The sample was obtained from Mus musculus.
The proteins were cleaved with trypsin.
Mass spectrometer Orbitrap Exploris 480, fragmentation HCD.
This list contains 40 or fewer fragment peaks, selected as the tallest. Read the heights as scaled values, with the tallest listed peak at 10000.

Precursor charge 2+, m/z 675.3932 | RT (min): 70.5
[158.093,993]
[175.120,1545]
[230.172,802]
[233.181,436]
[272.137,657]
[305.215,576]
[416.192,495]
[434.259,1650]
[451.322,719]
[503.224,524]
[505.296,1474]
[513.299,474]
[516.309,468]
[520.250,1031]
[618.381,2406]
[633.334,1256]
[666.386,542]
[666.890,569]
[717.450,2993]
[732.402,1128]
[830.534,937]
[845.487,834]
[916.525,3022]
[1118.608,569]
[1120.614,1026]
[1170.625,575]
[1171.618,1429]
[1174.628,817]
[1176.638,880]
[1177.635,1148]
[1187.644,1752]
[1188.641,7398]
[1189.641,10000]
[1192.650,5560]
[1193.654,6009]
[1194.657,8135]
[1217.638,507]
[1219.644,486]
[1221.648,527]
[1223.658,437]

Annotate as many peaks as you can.
y1 (175.120), y6 (520.250), y7 (633.334), y8 (732.402), y9 (845.487), y10 (916.525), b1 (434.259), b2 (505.296), b3 (618.381), b4 (717.450), b5 (830.534), y1-NH3 (158.093), y3-NH3 (272.137), y5-NH3 (416.192), y6-NH3 (503.224), parent-H2O++ (666.386), tag ion (305.215), parent-H2O++ iso1 (666.890)

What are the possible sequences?
[+304.2071]-EALVISGSGGR (0.99)

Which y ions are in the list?
y1, y6, y7, y8, y9 and y10.

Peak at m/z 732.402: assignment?
The signal at m/z 732.402 is annotated y8: the last 8 residues (VISGSGGR), charge 1+.